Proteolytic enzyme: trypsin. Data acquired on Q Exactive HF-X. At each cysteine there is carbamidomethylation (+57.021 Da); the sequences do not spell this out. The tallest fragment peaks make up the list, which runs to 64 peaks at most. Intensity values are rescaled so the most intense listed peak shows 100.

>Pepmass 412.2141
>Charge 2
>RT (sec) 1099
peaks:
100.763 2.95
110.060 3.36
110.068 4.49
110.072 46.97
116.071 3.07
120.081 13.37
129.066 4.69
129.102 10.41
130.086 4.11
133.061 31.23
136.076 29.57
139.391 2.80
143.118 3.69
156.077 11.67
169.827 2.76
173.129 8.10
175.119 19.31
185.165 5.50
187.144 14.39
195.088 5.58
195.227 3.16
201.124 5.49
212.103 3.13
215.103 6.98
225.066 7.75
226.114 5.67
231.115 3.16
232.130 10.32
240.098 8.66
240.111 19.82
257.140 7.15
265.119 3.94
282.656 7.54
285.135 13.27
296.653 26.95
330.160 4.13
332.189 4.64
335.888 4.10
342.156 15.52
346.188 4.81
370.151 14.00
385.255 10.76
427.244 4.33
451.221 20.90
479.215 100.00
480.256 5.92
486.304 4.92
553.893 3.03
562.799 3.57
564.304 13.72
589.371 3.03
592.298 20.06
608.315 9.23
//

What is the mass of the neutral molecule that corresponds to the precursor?
822.414 Da, obtained as 2 × (m/z − 1.00728).

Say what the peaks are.
y1 133.06 | y2 232.13 | b2 285.14 | b3 342.16 | b4 479.22 | b4(2+) 240.11 | b5 592.30 | b5(2+) 296.65 | b6(2+) 346.19 | y2-NH3 215.10 | a2 257.14 | a4 451.22 | a5 564.30 | int(GH) 195.09 | immonium H 110.07 | immonium F 120.08

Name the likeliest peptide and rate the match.
#1 HFGHIVN (probable, 85%)